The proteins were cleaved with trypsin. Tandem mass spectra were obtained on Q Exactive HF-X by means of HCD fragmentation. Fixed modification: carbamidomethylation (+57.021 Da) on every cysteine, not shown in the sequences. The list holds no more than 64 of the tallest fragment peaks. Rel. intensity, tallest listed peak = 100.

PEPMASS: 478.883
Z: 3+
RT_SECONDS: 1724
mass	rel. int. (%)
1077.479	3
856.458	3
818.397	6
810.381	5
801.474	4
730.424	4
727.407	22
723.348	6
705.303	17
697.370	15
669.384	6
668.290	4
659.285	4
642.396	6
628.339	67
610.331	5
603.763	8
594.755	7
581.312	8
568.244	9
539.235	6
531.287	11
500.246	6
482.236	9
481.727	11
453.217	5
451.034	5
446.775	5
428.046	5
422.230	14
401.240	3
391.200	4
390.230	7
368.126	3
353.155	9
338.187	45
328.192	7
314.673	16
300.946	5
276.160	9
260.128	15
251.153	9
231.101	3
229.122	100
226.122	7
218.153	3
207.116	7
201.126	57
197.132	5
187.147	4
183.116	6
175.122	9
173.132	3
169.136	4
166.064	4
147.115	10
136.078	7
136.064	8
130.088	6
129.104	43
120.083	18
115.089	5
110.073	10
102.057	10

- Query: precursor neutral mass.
  First m/z − 1.00728, then × 3: 1433.627 Da.

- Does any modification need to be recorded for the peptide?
  No, nothing to report.

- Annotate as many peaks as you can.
  y1 = 175.122 | y2 = 338.187 | y3 = 453.217 | y4 = 568.244 | y5 = 705.303 | y5 2+ = 353.155 | y6 = 818.397 | y8 2+ = 481.727 | y9 = 1077.479 | y9 2+ = 539.235 | y10 2+ = 603.763 | y11 2+ = 668.290 | b2 = 229.122 | y10-H2O 2+ = 594.755 | y11-H2O 2+ = 659.285 | a2 = 201.126 | internal-IH = 251.153 | internal-HDD = 368.126 | imm. E = 102.057 | imm. H = 110.073 | imm. Y = 136.078

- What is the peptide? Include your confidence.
  VEEDGSIHDDYR
Match probability: 99%
Likely co-fragmented peptide: VEVPPSEAK/2 at m/z 478.27, with y1 = 147.115 | y2 = 218.153 | b3 = 328.192 | y5 = 531.287 | y6 = 628.339 | y7 = 727.407 | y8 = 856.458